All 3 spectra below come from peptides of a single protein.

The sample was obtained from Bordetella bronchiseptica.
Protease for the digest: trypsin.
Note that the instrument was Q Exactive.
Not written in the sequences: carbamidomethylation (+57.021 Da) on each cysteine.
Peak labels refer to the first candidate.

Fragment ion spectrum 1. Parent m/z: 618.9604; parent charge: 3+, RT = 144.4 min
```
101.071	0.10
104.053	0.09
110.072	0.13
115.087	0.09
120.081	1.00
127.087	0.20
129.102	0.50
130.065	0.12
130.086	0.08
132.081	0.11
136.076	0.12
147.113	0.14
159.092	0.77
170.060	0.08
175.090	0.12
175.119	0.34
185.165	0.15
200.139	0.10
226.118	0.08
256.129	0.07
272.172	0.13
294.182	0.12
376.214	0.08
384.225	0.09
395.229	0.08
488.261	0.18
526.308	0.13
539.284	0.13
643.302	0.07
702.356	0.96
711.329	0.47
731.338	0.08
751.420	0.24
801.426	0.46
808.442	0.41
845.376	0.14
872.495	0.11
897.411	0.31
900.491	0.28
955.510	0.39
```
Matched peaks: 147.113: y1 +K, 294.182: y2 +F, 395.229: y3 +T, 539.284: y5 +GS, 711.329: y7 +GD, 897.411: y8 +W, 731.338: b7, 845.376: b8 +N, 129.102: y1-H2O, 130.086: y1-NH3, 175.090: a2, 384.225: internal GVNI, 104.053: imm(M), 120.081: imm(F), 159.092: imm(W)
What it could be:
1. AMKEDGVNIWGDGSTFK (confidence 99%)

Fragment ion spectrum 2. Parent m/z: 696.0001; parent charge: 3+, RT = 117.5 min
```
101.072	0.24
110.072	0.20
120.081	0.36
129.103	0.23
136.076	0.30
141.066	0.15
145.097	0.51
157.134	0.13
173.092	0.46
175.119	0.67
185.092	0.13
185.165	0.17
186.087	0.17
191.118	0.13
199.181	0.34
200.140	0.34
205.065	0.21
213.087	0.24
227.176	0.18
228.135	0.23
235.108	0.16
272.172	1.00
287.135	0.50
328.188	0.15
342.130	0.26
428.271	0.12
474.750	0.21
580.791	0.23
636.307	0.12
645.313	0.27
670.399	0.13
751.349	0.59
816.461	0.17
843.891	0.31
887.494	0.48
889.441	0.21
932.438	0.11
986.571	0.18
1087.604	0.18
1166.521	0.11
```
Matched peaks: 175.119: y1 +R, 428.271: y3 +PR, 670.399: y5 +EI, 474.750: y7^2+ +YD, 580.791: y9^2+ +PD, 645.313: y10^2+ +E, 751.349: y12^2+ +PD, 843.891: y14^2+ +GQ, 173.092: b2 +TA, 287.135: b3 +N, 636.307: y10-H2O^2+, 145.097: a2, 185.092: internal PD-CO, 186.087: internal AN, 200.140: internal NL-CO, 213.087: internal PD, 228.135: internal NL, 342.130: internal PDE, 101.072: imm(Q), 136.076: imm(Y)
What it could be:
1. TANLGQPDEPDYDEIPRR (confidence 99%)

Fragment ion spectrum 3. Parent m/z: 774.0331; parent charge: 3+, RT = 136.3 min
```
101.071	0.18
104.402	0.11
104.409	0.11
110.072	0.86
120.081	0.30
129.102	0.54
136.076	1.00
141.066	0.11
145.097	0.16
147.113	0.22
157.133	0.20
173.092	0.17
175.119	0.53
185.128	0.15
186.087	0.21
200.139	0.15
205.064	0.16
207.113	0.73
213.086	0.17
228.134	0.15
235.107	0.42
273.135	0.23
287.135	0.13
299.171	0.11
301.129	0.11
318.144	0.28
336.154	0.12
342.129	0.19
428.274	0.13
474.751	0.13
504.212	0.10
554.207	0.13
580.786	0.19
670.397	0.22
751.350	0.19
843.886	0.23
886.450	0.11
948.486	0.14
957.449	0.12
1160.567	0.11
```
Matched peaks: 175.119: y1 +R, 428.274: y3 +PR, 670.397: y5 +EI, 948.486: y7 +YD, 474.751: y7^2+, 1160.567: y9 +PD, 580.786: y9^2+, 751.350: y12^2+ +PDE, 843.886: y14^2+ +GQ, 957.449: y16^2+ +NL, 235.107: b2 +AY, 336.154: b3 +T, 318.144: b3-H2O, 504.212: b5-NH3, 207.113: a2, 145.097: internal TA-CO, 173.092: internal TA, 186.087: internal AN, 200.139: internal NL-CO, 213.086: internal PD, 228.134: internal NL, 287.135: internal TAN, 299.171: internal ANL, 342.129: internal PDE, 554.207: internal PDEPD, 101.071: imm(Q), 136.076: imm(Y)
What it could be:
1. AYTANLGQPDEPDYDEIPRR (confidence 99%)

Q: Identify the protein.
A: Argininosuccinate synthase (argG, Q7WKW7).

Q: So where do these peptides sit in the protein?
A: AYTANLGQPDEPDYDEIPRR (40-59), TANLGQPDEPDYDEIPRR (42-59), AMKEDGVNIWGDGSTFK (117-133).

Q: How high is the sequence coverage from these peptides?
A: 37 of 445 amino acid residues (8%).